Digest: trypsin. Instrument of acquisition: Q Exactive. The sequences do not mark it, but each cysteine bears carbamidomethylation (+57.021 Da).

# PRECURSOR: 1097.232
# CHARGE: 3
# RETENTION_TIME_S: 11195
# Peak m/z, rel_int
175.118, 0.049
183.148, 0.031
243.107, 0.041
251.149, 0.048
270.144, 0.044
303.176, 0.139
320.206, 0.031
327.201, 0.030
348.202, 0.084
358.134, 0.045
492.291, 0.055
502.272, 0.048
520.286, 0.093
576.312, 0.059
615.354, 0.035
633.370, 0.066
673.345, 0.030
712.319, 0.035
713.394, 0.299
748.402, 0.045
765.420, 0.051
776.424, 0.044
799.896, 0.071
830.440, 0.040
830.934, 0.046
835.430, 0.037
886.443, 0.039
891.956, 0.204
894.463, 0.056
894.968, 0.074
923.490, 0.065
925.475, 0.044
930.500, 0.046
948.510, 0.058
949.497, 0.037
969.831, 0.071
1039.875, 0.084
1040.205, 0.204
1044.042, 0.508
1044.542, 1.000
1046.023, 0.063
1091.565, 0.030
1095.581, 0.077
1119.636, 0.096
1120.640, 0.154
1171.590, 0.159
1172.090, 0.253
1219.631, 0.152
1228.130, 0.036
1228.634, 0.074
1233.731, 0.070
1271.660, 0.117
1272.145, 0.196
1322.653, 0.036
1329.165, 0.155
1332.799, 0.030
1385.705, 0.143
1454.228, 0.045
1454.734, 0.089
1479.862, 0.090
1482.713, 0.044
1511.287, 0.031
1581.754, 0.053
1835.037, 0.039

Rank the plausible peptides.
{"TAPLHLDSLFPSLDAIPEQYRPDAPIEQR": "99%"}

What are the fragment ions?
y1 175.118, b3 270.144, y2 303.176, int(PLH) 348.202, a5 492.291, b5-H2O 502.272, b5 520.286, int(PLHLD) 576.312, b6-H2O 615.354, b6 633.370, y6 713.394, b7 748.402, y13²⁺ 799.896, b8 835.430, y15²⁺ 891.956, b17²⁺ 894.968, y8 925.475, b9-H2O 930.500, b9 948.510, y27³⁺ 1039.875, y27³⁺ M+1 1040.205, precursor-NH3³⁺ 1091.565, b10 1095.581, y20²⁺ 1171.590, y20²⁺ M+1 1172.090, y21-NH3²⁺ 1219.631, y21²⁺ 1228.130, y21²⁺ M+1 1228.634, y22²⁺ 1271.660, y23²⁺ 1329.165, y24²⁺ 1385.705, y25²⁺ 1454.228, y25²⁺ M+1 1454.734, y13-NH3 1581.754